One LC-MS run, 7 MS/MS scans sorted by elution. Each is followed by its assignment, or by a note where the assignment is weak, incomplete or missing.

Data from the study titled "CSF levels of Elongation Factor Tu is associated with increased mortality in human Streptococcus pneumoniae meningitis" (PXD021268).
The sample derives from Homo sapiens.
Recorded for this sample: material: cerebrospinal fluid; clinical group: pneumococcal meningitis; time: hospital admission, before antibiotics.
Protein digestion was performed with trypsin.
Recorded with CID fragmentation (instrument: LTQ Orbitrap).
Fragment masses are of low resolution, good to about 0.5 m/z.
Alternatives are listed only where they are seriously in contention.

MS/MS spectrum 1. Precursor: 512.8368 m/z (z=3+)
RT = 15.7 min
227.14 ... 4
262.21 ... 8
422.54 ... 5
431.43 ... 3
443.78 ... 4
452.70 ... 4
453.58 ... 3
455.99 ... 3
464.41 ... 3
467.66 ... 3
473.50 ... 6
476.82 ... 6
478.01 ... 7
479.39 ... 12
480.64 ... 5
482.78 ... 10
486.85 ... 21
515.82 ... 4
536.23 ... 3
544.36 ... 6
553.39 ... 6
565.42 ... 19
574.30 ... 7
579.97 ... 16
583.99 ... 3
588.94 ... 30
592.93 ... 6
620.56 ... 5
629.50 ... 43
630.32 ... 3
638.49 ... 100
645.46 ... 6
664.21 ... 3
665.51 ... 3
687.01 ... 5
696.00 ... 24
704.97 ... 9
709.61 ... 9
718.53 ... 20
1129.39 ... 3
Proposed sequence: TC[Carbamidomethyl]VADESAENC[Carbamidomethyl]DK + a potassium ion in place of a proton (+37.956 Da) (site open)
Confidence: fairly high
Observed mass: 1535.489 Da
Peak identities:
536.23  y4
665.51  y5
476.82  y8++
553.39  y9++
588.94  y10++
718.53  y12++
696.00  b12++
544.36  y9-H2O++
579.97  y10-H2O++
709.61  y12-H2O++
687.01  b12-H2O++
262.21  y2 or b2
629.50  b11-H2O++ or y11-H2O++
638.49  y11++ or b11++

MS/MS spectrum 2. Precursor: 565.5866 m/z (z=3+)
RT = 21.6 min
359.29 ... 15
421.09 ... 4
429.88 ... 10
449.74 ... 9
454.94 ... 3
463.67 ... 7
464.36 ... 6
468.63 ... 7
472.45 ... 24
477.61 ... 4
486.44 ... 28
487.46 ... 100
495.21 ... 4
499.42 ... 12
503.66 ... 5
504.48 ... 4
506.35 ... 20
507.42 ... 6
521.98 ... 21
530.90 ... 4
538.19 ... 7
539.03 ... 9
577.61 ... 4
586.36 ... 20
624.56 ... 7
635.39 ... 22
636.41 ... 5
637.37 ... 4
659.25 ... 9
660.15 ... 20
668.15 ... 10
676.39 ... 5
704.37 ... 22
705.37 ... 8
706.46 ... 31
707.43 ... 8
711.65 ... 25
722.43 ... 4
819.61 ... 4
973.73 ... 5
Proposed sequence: [Carbamidomethyl]-ESSSHHPGIAEFPSR
Confidence: low
Next best: E[Carbamidomethyl]SSSHHPGIAEFPSR - very low
Localization is not certain.
Observed mass: 1693.738 Da
Peak identities (top candidate):
359.29  y3
506.35  y4
635.39  y5
706.46  y6
973.73  y9
487.46  y9++
624.56  y11++
668.15  y12++
711.65  y13++
722.43  b6
495.21  b9++
530.90  b10++
704.37  b6-H2O
486.44  b9-H2O++
521.98  b10-H2O++
586.36  b11-H2O++
660.15  b12-H2O++
429.88  b8-H2O++ or y8-H2O++
507.42  y4 isotope
636.41  y5 isotope
705.37  b6-H2O isotope
707.43  y6 isotope

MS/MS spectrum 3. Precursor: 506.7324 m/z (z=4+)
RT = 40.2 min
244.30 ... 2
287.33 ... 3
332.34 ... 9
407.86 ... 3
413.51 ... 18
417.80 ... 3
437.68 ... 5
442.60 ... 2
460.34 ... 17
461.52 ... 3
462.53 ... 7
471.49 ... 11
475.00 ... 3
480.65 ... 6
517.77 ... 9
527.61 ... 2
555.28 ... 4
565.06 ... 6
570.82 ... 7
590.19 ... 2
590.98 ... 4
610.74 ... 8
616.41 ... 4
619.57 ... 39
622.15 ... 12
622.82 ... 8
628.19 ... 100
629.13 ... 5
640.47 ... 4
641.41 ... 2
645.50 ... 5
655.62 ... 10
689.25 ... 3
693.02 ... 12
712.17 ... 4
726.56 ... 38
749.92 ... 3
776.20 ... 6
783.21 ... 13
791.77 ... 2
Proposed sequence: AAPSVTLFPPSSEELQANK + a calcium ion in place of two protons (+37.947 Da) (site open)
Confidence: low
Observed mass: 2022.900 Da
Peak identities:
332.34  y3
460.34  y4
570.82  y10++
619.57  y11++
693.02  y12++
640.47  b7
726.56  b14++
783.21  b15++
461.52  y4 isotope

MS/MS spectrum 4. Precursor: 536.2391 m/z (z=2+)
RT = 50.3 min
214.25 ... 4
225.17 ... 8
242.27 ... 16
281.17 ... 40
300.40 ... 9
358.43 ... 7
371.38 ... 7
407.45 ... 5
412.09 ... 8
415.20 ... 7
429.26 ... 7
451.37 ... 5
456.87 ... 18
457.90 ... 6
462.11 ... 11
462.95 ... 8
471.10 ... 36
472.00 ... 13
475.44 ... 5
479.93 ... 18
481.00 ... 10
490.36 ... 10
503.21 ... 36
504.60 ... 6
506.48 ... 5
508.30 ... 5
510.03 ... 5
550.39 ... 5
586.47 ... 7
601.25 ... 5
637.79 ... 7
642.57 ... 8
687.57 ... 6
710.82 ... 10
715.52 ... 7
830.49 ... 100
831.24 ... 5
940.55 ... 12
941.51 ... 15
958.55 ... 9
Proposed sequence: no confident match
Observed mass: 1070.464 Da

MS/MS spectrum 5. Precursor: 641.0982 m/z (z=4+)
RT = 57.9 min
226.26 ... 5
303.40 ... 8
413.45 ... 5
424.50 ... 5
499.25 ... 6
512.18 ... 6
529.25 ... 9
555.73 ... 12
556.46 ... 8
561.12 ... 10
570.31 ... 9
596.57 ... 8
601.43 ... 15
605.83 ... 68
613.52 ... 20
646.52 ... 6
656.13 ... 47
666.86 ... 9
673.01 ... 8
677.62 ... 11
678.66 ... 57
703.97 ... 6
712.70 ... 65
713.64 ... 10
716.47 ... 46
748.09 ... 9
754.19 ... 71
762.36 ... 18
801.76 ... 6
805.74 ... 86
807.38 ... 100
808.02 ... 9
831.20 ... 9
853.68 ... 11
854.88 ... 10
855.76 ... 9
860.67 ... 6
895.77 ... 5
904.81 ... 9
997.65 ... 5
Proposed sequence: no reliable match
Observed mass: 2560.364 Da

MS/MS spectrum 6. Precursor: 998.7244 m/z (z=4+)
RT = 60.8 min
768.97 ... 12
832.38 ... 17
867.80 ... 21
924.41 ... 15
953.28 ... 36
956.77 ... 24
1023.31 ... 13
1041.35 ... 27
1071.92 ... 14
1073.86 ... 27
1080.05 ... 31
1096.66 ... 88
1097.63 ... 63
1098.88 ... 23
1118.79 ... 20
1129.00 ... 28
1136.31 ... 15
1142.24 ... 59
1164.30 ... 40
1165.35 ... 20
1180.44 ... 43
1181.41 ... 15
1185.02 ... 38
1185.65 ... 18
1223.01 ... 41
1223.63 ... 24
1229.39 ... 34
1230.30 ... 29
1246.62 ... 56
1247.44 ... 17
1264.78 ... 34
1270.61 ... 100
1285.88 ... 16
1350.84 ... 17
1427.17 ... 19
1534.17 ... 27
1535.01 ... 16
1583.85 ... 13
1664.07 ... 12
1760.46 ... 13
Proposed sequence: AIAANEADAVTLDAGLVYDAYLAPNNLKPVVAEFYGSK and a potassium ion in place of a proton (+37.956 Da), position not fixed by the fragments
Confidence: low
Observed mass: 3990.868 Da
Peak identities:
1096.66  y10
867.80  y16++
1041.35  y19++
1098.88  y20++
1180.44  y21++
1229.39  y22++
1427.17  y26++
1534.17  y28++
1185.02  y33+++
1223.01  y34+++
1246.62  y35+++
956.77  b19++
1073.86  b21++ or y30-H2O+++
1097.63  y10 isotope

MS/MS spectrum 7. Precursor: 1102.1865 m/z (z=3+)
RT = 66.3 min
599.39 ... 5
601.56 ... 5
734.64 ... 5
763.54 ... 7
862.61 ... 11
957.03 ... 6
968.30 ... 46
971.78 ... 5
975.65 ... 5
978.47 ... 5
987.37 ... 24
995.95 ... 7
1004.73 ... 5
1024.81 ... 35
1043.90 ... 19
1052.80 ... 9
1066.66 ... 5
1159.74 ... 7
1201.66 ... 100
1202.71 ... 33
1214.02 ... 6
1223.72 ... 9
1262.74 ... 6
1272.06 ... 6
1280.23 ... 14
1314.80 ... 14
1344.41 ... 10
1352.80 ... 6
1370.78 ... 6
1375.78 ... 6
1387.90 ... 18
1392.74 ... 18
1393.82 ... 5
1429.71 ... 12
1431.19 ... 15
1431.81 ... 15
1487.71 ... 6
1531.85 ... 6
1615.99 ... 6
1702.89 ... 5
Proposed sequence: unknown
Observed mass: 3303.538 Da